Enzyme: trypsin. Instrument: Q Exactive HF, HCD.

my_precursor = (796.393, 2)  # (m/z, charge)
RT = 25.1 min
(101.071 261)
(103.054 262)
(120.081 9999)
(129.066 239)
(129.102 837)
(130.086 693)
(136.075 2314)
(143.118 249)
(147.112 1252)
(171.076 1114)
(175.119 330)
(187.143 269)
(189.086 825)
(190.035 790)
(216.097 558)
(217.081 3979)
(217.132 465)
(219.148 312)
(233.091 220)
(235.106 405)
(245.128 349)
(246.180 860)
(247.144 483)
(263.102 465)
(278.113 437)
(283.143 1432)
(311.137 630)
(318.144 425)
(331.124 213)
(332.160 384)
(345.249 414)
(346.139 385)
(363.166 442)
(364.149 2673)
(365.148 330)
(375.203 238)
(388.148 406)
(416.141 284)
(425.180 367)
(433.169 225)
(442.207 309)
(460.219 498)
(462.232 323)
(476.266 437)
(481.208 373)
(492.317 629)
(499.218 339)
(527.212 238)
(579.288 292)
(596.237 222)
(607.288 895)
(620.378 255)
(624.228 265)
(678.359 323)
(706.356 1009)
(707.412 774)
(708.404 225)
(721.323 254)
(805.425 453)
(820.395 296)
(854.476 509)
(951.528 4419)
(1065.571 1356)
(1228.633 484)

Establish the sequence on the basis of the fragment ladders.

Neutral precursor mass: 1590.771 Da, from m/z 796.393 at charge 2+.

Reading from the C-terminal end, the y series starts at water plus a proton (19.018):
y1 147.112: +128.094 = K
y2 246.180: +99.068 = V
y3 345.249: +99.069 = V
y4 492.317: +147.068 = F
y5 620.378: +128.061 = Q
y6 707.412: +87.034 = S
y7 854.476: +147.064 = F
y8 951.528: +97.052 = P
y9 1065.571: +114.043 = N
y10 1228.633: +163.062 = Y
Between the last y ion and the whole peptide (MH+): 363.15 = a gap of unknown composition

b ladder from the N-terminus, baseline proton = 1.007:
b2 217.081: +216.074 = a gap that fits D + T, or E + S (order open)
b3 364.149: +147.068 = F
b4 527.212: +163.063 = Y

Partial sequence: <gap 216.074>FYNPFSQFVVK.

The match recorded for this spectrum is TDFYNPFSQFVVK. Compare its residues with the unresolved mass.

TD weighs 216.075, for the gap of 216.074.
The whole peptide comes to 1590.772 Da, against 1590.771 measured.

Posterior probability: 99%
Labelled peaks: 101.071 -> imm(Q), 120.081 -> imm(F), 129.102 -> y_1-H2O, 130.086 -> y_1-NH3, 136.075 -> imm(Y), 147.112 -> y_1, 189.086 -> a_2, 216.097 -> int SQ, 217.081 -> b_2, 217.132 -> int PF-CO, 219.148 -> int FV-CO, 235.106 -> int FS, 245.128 -> int PF, 246.180 -> y_2, 247.144 -> int FV, 263.102 -> int DF, 278.113 -> int YN, 283.143 -> int FY-CO, 311.137 -> int FY, 332.160 -> int PFS, 345.249 -> y_3, 346.139 -> b_3-H2O, 363.166 -> int FSQ, 364.149 -> b_3, 375.203 -> int QFV, 425.180 -> int FYN, 460.219 -> int PFSQ, 462.232 -> int SQFV, 476.266 -> y_8^2+, 492.317 -> y_4, 499.218 -> a_4, 527.212 -> b_4, 607.288 -> int PFSQF, 620.378 -> y_5, 624.228 -> b_5-NH3, 706.356 -> int PFSQFV, 707.412 -> y_6, 854.476 -> y_7, 951.528 -> y_8, 1065.571 -> y_9, 1228.633 -> y_10